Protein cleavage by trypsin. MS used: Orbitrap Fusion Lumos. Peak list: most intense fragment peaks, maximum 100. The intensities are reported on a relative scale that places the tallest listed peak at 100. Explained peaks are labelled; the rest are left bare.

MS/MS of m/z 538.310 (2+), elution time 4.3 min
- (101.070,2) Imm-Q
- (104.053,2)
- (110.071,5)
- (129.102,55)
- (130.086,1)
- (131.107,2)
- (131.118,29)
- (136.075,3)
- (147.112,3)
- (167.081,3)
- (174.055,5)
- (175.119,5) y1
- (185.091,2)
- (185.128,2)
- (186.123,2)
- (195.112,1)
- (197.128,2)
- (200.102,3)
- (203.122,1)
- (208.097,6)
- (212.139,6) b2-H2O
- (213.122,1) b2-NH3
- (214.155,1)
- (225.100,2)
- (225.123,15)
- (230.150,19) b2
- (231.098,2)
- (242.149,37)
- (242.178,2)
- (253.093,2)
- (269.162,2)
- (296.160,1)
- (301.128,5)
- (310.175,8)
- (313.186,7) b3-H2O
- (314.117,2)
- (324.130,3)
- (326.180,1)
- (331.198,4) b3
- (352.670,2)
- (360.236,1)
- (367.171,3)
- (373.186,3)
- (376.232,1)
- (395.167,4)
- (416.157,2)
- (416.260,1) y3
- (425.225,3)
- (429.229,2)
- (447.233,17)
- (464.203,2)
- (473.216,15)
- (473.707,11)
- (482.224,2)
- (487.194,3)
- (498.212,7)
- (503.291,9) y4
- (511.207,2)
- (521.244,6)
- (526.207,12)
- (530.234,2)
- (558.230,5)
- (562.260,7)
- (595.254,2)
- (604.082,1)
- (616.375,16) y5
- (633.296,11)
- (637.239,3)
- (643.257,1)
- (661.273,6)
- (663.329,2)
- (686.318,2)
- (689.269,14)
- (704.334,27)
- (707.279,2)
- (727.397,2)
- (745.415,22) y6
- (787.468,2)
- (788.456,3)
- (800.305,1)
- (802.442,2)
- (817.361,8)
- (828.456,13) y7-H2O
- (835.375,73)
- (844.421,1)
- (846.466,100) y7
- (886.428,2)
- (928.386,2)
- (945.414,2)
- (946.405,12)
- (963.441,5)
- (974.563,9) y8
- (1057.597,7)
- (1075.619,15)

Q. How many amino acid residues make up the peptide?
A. The peptide has 9 residues.

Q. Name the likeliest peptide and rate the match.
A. {"TKTELSQLR": "99%"}

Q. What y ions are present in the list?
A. y1, y3, y4, y5, y6, y7 and y8.

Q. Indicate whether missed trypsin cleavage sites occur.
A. 1 skipped, after K2.

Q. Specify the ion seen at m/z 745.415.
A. The m/z 745.415 peak is y6, meaning the last 6 residues (ELSQLR), charge 1+.